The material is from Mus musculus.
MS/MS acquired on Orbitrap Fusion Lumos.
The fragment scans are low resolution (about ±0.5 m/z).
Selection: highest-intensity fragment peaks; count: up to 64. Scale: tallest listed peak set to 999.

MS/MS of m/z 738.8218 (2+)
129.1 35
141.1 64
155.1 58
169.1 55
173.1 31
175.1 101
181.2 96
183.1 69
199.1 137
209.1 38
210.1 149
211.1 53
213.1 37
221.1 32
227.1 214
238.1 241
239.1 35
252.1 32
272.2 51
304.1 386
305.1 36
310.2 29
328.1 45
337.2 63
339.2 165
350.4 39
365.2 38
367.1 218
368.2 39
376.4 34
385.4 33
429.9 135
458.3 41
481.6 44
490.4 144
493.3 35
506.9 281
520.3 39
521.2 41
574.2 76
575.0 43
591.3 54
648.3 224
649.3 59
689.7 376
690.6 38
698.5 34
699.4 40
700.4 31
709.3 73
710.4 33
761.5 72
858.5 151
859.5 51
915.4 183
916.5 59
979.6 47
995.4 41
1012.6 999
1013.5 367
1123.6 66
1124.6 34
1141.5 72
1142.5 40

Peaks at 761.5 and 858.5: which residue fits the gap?
The gap comes to 97.0. The residue that fits is proline (P), residue mass 97.1.

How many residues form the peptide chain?
Its length is 14 residues.

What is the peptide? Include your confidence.
GT[+79.9663]PEPGPLGATDER
Est. probability: 0.99
Also possible: n/a

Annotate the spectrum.
ion	m/z
y1+	175.1
y2+	304.1
y4+	520.3
y6+	648.3
y7+	761.5
y8+	858.5
y8++	429.9
y9+	915.4
y9++	458.3
y10+	1012.6
y10++	506.9
y11+	1141.5
y10-NH3+	995.4
y11-H2O+	1123.6
b2-H3PO4+	141.1
b2-H2O+	221.1
b3-H3PO4+	238.1
b4-H3PO4+	367.1
b6-H3PO4+	521.2
b10-H3PO4+	859.5
prec-H3PO4++	689.7
b4-H3PO4+ isotope	368.2
y6+ isotope	649.3
y9+ isotope	916.5
y10+ isotope	1013.5
y11+ isotope	1142.5

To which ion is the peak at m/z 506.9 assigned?
mz=506.9; ion=y10++; description=the last 10 residues (PGPLGATDER), charge 2+

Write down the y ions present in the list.
y1, y2, y4, y6, y7, y8, y9, y10 and y11.